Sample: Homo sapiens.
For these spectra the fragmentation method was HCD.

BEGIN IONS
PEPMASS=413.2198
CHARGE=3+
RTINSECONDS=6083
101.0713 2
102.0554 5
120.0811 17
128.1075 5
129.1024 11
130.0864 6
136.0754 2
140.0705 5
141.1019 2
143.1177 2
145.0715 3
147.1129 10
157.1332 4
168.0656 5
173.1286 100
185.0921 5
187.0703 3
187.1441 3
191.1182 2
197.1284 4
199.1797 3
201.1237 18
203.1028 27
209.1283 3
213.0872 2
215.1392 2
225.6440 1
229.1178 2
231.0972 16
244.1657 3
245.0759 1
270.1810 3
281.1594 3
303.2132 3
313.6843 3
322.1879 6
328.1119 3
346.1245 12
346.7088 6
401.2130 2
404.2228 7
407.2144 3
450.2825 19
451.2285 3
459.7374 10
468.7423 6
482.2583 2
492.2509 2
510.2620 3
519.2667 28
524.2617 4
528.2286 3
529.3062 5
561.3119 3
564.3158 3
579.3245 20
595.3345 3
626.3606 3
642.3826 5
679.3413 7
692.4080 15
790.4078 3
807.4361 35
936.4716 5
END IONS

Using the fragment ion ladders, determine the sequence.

With m/z 413.2198 and charge 3+, the precursor has a neutral mass of 1236.638 Da.

We read the y series from the C-terminus, starting from water plus a proton (19.018):
y1 147.1129: +128.0951 = K
y2 303.2132: +156.1003 = R
y3 450.2825: +147.0693 = F
y4 579.3245: +129.0420 = E
y5 692.4080: +113.0835 = L/I
y6 807.4361: +115.0281 = D
y7 936.4716: +129.0355 = E
What is left from the last y ion to MH+: 301.17 = a gap, not read here

That gives <gap 301.17>EDLEFRK; these steps do not settle the rest. I and L are not distinguished.

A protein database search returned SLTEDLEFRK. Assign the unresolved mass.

301.17 Da is SLT, whose residues add up to 301.164.
The whole peptide comes to 1236.635 Da, against 1236.638 measured.

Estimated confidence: almost certain, 99%
Peak assignments:
  173.1286 a2
  807.4361 y6
  519.2667 y8++
  203.1028 internal TE-CO
  579.3245 y4
  450.2825 y3
  201.1237 b2
  120.0811 Imm-F
  231.0972 internal TE
  692.4080 y5
  346.1245 internal TED
  129.1024 y1-H2O
  147.1129 y1
  459.7374 y7-H2O++
  404.2228 y6++
  346.7088 y5++
  468.7423 y7++
  130.0864 y1-NH3
  102.0554 Imm-E
  936.4716 y7
  197.1284 internal LT-H2O
  790.4078 y6-NH3
  528.2286 b5-H2O
  281.1594 y4-H2O++
  187.1441 internal LT-CO
  407.2144 prec-H2O+++
  303.2132 y2
  510.2620 y8-H2O++
  328.1119 internal TED-H2O
  561.3119 y4-H2O
  229.1178 internal DL
  215.1392 internal LT
  213.0872 internal TE-H2O
  245.0759 internal ED
  225.6440 y3++